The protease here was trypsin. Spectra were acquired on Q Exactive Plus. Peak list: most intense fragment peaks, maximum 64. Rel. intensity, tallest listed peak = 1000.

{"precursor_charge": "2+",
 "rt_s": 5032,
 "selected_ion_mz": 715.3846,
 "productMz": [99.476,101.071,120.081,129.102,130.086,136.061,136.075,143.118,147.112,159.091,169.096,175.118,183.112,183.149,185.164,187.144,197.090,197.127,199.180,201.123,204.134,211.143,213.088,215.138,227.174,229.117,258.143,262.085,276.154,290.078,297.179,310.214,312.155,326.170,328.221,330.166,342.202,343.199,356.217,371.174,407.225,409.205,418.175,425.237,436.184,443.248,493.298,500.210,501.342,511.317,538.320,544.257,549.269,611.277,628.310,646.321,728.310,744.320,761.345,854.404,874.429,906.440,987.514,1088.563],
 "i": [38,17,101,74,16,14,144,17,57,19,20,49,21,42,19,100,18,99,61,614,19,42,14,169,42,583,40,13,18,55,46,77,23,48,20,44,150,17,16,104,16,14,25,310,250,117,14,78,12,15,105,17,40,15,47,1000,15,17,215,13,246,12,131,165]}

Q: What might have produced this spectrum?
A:
#1 DLLTLIDPLC(cam)EK, probability 99%

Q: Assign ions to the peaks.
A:
y1-H2O: 129.102
y1-NH3: 130.086
y1: 147.112
internal PL-CO: 183.149
internal LT-CO: 187.144
internal LT-H2O: 197.127
internal LL-CO: 199.180
a2: 201.123
internal PL: 211.143
internal DP: 213.088
internal LT: 215.138
internal LL: 227.174
b2: 229.117
y2-H2O: 258.143
internal C(cam)E-CO: 262.085
y2: 276.154
internal C(cam)E: 290.078
internal LLT-H2O: 310.214
internal IDP: 326.170
internal LLT: 328.221
b3: 342.202
internal PLC(cam): 371.174
y3-H2O: 418.175
b4-H2O: 425.237
y3: 436.184
b4: 443.248
b5-H2O: 538.320
y4: 549.269
y5-H2O: 628.310
y5: 646.321
y6-NH3: 744.320
y6: 761.345
y7: 874.429
y8: 987.514
y9: 1088.563